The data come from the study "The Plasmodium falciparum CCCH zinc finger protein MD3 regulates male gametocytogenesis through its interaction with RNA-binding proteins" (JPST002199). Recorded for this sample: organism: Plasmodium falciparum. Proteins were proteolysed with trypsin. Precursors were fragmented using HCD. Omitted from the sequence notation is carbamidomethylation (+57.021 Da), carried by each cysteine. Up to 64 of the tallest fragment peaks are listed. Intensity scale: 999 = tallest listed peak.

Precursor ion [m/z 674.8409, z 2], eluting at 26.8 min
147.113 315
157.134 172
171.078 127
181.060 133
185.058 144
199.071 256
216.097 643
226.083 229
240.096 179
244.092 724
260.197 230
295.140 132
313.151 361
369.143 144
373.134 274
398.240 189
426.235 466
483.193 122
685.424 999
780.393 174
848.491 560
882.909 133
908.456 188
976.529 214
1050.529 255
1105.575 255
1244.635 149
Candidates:
* NEEQYPTNIIK [99%]
PTMs: none; Formula: C59H93N15O21; Mass error: +0.1 ppm; Backbone bonds with an ion: 6 of 10; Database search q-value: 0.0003; Order not shown by the fragments: N1-E2, P6-I9
What each peak is:
147.113 315 y1+
157.134 172 n/a
171.078 127 n/a
181.060 133 n/a
185.058 144 n/a
199.071 256 n/a
216.097 643 a2+
226.083 229 b2-H2O+
240.096 179 n/a
244.092 724 b2+
260.197 230 y2+
295.140 132 PTN-H2O internal
313.151 361 PTN internal
369.143 144 n/a
373.134 274 b3+
398.240 189 n/a
426.235 466 PTNI internal
483.193 122 n/a
685.424 999 y6+
780.393 174 n/a
848.491 560 y7+
882.909 133 n/a
908.456 188 n/a
976.529 214 n/a
1050.529 255 n/a
1105.575 255 y9+
1244.635 149 n/a